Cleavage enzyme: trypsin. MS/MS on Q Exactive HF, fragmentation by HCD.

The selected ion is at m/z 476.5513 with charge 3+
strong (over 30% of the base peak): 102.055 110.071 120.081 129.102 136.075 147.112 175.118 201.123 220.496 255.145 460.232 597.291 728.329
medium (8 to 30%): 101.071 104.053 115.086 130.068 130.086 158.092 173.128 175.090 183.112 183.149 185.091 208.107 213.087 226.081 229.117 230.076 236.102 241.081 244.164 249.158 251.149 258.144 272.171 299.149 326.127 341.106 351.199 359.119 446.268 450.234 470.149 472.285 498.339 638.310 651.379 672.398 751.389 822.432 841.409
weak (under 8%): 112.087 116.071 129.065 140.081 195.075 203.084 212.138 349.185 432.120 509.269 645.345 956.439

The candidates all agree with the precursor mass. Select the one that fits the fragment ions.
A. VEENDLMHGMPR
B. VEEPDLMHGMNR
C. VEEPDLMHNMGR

Choose A, VEENDLMHGMPR. Match counts for b and y ions: 9 for A, 2 for B and 2 for C.

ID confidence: 99%
Identified fragments:
mz,ion
175.118,y1
272.171,y2
460.232,y4
597.291,y5
299.149,y5++
728.329,y6
841.409,y7
956.439,y8
229.117,b2
158.092,y1-NH3
255.145,y2-NH3
201.123,a2
326.127,internal-MHG
341.106,internal-END-H2O
359.119,internal-END
102.055,immonium E
104.053,immonium M
110.071,immonium H
112.087,immonium R-NH3